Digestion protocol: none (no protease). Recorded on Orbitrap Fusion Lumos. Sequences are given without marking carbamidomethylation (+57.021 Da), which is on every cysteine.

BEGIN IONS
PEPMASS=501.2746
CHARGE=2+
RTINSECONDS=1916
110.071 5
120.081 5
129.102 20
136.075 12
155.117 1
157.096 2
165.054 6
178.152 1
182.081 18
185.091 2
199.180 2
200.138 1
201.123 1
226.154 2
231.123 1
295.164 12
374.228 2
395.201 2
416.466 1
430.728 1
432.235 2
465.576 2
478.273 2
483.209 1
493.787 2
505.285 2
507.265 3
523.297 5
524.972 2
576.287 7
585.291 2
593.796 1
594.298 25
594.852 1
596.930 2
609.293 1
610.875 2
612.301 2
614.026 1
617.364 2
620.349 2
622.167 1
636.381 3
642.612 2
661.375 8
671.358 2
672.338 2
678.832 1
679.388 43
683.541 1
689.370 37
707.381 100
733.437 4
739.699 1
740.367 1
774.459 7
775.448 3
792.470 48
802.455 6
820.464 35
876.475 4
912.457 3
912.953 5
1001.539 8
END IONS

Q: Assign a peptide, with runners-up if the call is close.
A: SPKHGSIIY, 0.99

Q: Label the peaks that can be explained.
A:
110.071	immonium H
136.075	immonium Y
157.096	a2
182.081	y1
185.091	b2
201.123	int(SI)
226.154	int(PK)
295.164	y2
395.201	int(HGSI)
432.235	b4-H2O
507.265	b5
576.287	b6-H2O
594.298	b6
620.349	int(PKHGSI)
679.388	a7
707.381	b7
792.470	a8
802.455	b8-H2O
820.464	b8
1001.539	precursor

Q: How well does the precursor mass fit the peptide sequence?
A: Calculated m/z 501.2744 implies an error of +0.5 ppm.

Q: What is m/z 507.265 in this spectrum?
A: That's b5 at m/z 507.265, in other words the first 5 residues (SPKHG), charge 1+.

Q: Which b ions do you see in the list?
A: b2, b5, b6, b7 and b8.

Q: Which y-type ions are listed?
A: y1 and y2.